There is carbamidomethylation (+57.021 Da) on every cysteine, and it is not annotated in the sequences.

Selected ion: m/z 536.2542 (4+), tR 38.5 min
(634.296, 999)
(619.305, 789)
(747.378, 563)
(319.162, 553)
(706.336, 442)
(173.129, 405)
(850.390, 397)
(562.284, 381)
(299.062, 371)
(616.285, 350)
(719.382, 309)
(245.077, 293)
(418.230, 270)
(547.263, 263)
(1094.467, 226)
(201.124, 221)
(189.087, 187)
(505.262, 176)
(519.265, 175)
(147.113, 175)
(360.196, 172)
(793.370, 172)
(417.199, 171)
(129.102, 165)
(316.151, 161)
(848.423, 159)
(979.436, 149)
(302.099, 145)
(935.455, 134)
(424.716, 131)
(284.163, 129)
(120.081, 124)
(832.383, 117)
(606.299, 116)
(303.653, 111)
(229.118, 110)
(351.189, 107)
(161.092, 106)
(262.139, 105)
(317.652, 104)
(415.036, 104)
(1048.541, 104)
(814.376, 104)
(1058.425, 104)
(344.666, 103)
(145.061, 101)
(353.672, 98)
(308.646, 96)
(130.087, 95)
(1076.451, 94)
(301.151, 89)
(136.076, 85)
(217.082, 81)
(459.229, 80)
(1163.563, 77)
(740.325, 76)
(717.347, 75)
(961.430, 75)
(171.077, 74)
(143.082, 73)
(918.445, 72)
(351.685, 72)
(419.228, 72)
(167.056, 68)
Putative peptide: FRNESITSLDEGSSGGSVGN[Deamidated]K
How sure: 99%
Modified residues: deamidation on N20
Molecular formula: C87H140N26O37
Monoisotopic mass: 2140.9873 Da
Precursor error: +0.2 ppm
Explained intensity: 85%
Cleavages seen: 17 of 20
Neutral mass: 2140.988 Da
Peak labels:
ion	m/z
F immonium	120.08
y1-H2O	129.10
y1-NH3	130.09
internal-GS	145.06
y1	147.11
internal-TS-CO	161.09
internal-TS-H2O	171.08
internal-SI-CO	173.13
internal-TS	189.09
internal-SI	201.12
internal-ES	217.08
internal-LD	229.12
internal-DE	245.08
y2	262.14
y7-H2O++	301.15
internal-DEG	302.10
b5-H2O++	308.65
internal-SLD	316.15
b5++	317.65
y3	319.16
y8-H2O++	344.67
y8++	353.67
internal-TSLD	417.20
y4	418.23
b7++	424.72
b8-H2O++	459.23
y5	505.26
a4	519.27
b4	547.26
y6	562.28
a5	606.30
b5-H2O	616.29
y7	619.31
b5	634.30
y8	706.34
a6	719.38
b6	747.38
y9	793.37
y10-H2O	832.38
b7	848.42
y10	850.39
b8	935.46
y11-H2O	961.43
y11	979.44
b9	1048.54
y12-H2O	1076.45
y12	1094.47
b10	1163.56

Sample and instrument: Source organism: Homo sapiens. The protease used was trypsin. Fragmentation | HCD.